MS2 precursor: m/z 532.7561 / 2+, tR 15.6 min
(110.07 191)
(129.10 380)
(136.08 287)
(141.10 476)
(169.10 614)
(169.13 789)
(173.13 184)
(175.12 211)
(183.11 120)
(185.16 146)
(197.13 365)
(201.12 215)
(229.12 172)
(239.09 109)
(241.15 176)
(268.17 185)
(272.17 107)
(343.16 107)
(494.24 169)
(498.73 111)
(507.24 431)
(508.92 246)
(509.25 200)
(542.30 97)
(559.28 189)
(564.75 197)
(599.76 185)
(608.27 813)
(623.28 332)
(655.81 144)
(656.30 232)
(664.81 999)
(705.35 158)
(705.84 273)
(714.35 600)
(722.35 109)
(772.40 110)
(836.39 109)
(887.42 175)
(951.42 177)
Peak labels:
175.12	y1
494.24	y4
623.28	y5
722.35	y6
836.39	y7
951.42	y8
229.12	b2
343.16	b3
559.28	y5-CH4SO
772.40	y7-CH4SO
887.42	y8-CH4SO
201.12	a2
Candidates, best first:
- IDNVETM[Oxidation]AR [highly likely]
Elemental formula: C42H73N13O17S; Calculated monoisotopic mass: 1063.4968 Da; Mass error: +0.8 ppm; Intensity explained: 19%; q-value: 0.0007; Taxon: Mycobacterium tuberculosis; Residues the ladder does not order: T6-A8

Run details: The study covers Homo sapiens and Mycobacterium tuberculosis H37Rv. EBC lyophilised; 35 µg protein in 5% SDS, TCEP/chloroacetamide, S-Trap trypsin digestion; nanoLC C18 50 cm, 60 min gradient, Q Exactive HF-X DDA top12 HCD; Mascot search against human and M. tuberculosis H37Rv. Recorded for this sample: material: exhaled breath condensate; extract: total protein, trypsin digest. Digestion: trypsin. Measured on Q Exactive HF-X.